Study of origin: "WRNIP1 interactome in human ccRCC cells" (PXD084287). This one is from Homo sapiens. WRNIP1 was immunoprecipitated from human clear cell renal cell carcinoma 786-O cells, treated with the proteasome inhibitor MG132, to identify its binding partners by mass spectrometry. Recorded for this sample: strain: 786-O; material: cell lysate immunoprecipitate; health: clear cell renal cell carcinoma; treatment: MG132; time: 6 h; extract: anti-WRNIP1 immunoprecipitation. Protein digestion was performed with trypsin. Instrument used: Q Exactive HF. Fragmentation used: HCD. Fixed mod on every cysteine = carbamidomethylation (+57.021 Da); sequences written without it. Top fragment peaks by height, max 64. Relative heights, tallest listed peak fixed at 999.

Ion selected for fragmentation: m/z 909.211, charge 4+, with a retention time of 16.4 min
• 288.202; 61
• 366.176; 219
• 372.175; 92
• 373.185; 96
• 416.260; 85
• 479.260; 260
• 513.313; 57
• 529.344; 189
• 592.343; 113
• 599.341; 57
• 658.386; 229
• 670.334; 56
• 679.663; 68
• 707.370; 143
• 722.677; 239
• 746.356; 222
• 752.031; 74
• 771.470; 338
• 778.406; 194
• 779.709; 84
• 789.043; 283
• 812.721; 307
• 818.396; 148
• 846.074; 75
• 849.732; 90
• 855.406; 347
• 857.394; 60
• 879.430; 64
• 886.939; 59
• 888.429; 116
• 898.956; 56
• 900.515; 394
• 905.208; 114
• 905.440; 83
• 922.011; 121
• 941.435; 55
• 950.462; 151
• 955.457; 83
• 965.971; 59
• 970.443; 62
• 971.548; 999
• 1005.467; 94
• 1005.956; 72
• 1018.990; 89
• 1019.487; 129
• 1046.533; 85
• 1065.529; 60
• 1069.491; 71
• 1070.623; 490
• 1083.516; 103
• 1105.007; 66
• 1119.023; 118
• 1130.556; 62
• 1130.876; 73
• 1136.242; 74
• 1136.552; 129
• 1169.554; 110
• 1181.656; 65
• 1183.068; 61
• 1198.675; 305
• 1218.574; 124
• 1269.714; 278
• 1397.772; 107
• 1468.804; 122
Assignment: KVEELQACVETARQEQHEAQAQVAELELQLR [0.99]
Modified residues: only the fixed ones
Intensity explained: 67%
Cleavages seen: 15 of 30
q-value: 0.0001
Protein: Nuclear mitotic apparatus protein 1 (NUMA1, Q14980)
Residues: 651-681
Protein's organism: Homo sapiens
Neutral mass: 3632.815 Da
Peak assignments: 971.548 y8 | 1070.623 y9 | 900.515 y7 | 855.406 b22^3+ | 771.470 y6 | 812.721 b21^3+ | 1198.675 y10 | 789.043 b20^3+ | 1269.714 y11 | 722.677 b18^3+ | 658.386 y5 | 746.356 b19^3+ | 529.344 y4 | 950.462 b16^2+ | 1019.487 b17^2+ iso1 | 1218.574 b21^2+ | 1468.804 y13 | 1119.023 b19^2+ | 888.429 b23^3+ | 1169.554 b10-NH3 | 1397.772 y12 | 1083.516 b18^2+ | 372.175 internal EEL | 1018.990 b17^2+ | 416.260 y3 | 679.663 b17^3+ | 1181.656 y10-NH3 | 288.202 y2 | 1183.068 b20^2+ | 599.341 b5 | 941.435 b8-NH3